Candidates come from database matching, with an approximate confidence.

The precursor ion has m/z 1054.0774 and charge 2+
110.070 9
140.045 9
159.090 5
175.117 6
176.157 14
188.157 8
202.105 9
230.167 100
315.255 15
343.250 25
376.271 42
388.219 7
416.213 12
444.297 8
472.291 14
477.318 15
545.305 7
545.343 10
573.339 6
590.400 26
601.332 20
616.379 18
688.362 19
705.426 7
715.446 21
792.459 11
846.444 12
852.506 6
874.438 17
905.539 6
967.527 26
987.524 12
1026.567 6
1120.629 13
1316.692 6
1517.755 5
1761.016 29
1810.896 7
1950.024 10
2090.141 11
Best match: (+229.16)-IEESWITNLSDLTK(+229.16)
Estimated confidence: very strong, 99%
Other candidates: none in contention
Elemental formula: C89[13C]8H157N19[15N]2O30
Theoretical neutral mass: 2106.1614 Da
Matched intensity: 62%
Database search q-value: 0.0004
From protein: Alpha-1,4 glucan phosphorylase (NEMVEDRAFT_v1g246875, A7SR65)
Residues: 494-507
Residues whose order the peaks leave open: T7-N8
Assignments: y1+ at 376.271, y2+ at 477.318, y3+ at 590.400, y4+ at 705.426, y5+ at 792.459, y6+ at 905.539, y8+ at 1120.629, b1+ at 343.250, b2+ at 472.291, b3+ at 601.332, b4+ at 688.362, b5+ at 874.438, b6+ at 987.524, b11+ at 1517.755, a1+ at 315.255, a2+ at 444.297, a3+ at 573.339, a5+ at 846.444, imm(W) at 159.090, cleaved tag at 230.167

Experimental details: Organism: Nematostella vectensis. Sample details: material: decellularized mesoglea (extracellular matrix). Cleaved with trypsin. Instrument: Q Exactive.